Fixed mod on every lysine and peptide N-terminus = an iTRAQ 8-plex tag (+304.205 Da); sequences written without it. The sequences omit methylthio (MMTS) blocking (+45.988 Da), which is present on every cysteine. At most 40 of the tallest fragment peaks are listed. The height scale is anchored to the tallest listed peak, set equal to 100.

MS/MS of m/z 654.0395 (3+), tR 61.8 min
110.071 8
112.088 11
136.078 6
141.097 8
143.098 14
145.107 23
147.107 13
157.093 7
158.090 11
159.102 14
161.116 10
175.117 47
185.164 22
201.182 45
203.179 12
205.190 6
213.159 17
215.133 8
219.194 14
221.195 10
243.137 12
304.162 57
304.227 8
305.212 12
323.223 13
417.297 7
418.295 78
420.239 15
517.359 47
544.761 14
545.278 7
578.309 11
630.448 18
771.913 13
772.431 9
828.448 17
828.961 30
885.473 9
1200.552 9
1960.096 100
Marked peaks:
- 175.117: y1 +R
- 304.162: y2 +E
- 544.761: y9 2+
- 771.913: y13 2+
- 418.295: b1 +L
- 517.359: b2 +V
- 630.448: b3 +I
- 828.961: b12 2+
- 158.090: y1-NH3
- 1200.552: y10-NH3
- 1960.096: parent
- 185.164: internal VI-CO
- 213.159: internal VI
- 112.088: immonium R-NH3
- 305.212: tag ion
Rank 1: LVILEGELERAEER, 90%
Chemical formula: C78[13C]7H146N23[15N]O28
Calculated monoisotopic mass: 1959.0944 Da
Explained intensity: 61%
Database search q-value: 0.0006
Source protein: Tropomyosin alpha-4 chain (TPM4, P67936)
Position in protein: 133-146
Species: Homo sapiens

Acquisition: The sample was prepared from Homo sapiens. Experimental condition: strain: Calu-3; material: cells. Proteins were cut into peptides with trypsin. Instrument | TripleTOF 5600.